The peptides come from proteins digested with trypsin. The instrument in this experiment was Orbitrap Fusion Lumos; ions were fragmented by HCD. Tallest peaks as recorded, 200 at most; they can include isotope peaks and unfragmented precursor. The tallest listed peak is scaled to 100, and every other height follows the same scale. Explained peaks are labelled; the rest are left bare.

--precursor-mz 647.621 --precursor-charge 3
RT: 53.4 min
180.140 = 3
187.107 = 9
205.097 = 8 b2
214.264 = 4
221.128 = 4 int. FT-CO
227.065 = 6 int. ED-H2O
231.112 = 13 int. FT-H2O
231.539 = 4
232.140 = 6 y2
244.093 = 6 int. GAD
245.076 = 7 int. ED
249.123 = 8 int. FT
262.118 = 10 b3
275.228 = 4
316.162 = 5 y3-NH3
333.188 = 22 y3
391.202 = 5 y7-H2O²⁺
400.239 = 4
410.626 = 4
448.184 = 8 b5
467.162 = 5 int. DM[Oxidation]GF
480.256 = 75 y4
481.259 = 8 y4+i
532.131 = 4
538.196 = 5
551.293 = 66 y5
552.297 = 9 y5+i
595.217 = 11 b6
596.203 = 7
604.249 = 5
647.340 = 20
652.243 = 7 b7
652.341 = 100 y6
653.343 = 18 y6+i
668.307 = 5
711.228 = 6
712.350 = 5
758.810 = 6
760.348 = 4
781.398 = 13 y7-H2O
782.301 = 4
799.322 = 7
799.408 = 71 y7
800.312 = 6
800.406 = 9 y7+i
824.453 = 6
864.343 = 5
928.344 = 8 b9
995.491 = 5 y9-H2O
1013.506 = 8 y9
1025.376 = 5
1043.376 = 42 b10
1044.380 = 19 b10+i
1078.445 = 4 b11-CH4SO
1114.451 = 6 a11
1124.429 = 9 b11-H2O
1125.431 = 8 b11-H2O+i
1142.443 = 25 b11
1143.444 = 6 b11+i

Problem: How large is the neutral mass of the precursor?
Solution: M = (m/z − 1.00728) × 3 = 1939.841 Da.

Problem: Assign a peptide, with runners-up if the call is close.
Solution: GFGADM[Oxidation]GFEDVFTAFTGR (firm, 99%)

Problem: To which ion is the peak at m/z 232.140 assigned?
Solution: The ion at m/z 232.140 is y2, corresponding to the last 2 residues (GR), charge 1+.

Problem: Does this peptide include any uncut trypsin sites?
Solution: Missed cleavages: none.

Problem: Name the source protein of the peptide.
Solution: DnaJ homolog 1, mitochondrial (CTHT_0030270, G0S3Q7, Chaetomium thermophilum), residues 145 to 162.

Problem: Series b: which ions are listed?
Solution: b2, b3, b5, b6, b7, b9, b10 and b11.